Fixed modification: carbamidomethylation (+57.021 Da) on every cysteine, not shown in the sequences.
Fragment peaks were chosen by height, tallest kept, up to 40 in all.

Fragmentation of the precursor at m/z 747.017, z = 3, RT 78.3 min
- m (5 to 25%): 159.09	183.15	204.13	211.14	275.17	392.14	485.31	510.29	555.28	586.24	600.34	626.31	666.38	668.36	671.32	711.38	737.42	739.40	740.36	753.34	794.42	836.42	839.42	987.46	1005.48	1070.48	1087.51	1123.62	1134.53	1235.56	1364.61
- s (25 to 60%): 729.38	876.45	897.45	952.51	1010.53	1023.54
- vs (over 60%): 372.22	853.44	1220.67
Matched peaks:
159.09: Imm-W
204.13: y(2)
275.17: y(3)
372.22: y(4)
392.14: int FED
485.31: y(5)
586.24: b(4)
600.34: y(6)
729.38: y(7)
753.34: b(6)-NH3
876.45: y(8)
1005.48: y(9)
1087.51: b(9)-H2O
1134.53: y(10)
Ranking:
1. WFN[+0.9840]HIASFTEEFEDLPAGK [95%]
Modified residues: deamidation on N3 | Chemical formula: C105H143N23O32 | Explained intensity: 39% | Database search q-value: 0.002 | Protein: Translation elongation factor 1 subunit beta (EFB1, A0A1D8PM35) | Protein positions: 51-69 | Neutral mass: 2238.029 Da | Residues the ladder does not order: W1-H4, I5-T9, G18-K19

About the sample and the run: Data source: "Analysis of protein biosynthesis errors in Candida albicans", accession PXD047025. Origin (species): Candida albicans. Proteins were digested with trypsin. Instrument for these spectra: Q Exactive.